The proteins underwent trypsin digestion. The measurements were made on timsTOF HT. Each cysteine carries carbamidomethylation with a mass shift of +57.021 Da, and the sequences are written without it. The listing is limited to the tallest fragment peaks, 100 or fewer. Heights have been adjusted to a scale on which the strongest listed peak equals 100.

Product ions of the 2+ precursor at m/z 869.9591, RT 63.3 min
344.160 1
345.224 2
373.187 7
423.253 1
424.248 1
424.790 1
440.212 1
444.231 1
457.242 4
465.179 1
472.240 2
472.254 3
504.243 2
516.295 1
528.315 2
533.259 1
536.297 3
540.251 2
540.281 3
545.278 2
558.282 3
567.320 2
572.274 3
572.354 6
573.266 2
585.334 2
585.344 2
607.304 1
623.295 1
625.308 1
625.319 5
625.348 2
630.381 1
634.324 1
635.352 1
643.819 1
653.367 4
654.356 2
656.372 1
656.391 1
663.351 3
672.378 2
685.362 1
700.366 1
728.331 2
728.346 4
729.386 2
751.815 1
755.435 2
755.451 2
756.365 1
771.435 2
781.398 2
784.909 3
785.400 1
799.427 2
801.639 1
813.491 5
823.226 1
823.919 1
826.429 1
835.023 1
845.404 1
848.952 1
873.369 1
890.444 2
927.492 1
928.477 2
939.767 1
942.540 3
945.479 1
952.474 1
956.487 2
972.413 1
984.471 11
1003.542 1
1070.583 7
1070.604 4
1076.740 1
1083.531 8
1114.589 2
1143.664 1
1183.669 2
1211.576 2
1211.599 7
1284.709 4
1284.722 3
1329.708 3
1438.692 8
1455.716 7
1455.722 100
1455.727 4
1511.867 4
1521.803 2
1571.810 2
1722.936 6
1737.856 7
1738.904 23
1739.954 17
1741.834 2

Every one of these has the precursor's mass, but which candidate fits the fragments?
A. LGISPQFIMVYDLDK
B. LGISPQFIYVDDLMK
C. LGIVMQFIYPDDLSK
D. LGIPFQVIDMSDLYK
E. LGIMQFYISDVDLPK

D

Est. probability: 99%
Ions assigned: p = 1738.904, y8 = 984.471, y12-17 = 1438.692, y9 = 1083.531, y12 = 1455.716, y10 = 1211.599, y5 = 625.319, y13^2+ = 784.909, b7 = 755.451, b10 = 1114.589, b5 = 528.315, y6 = 756.365, b6 = 656.372, y5-18 = 607.304, y3 = 423.253, y9-18^2+ = 533.259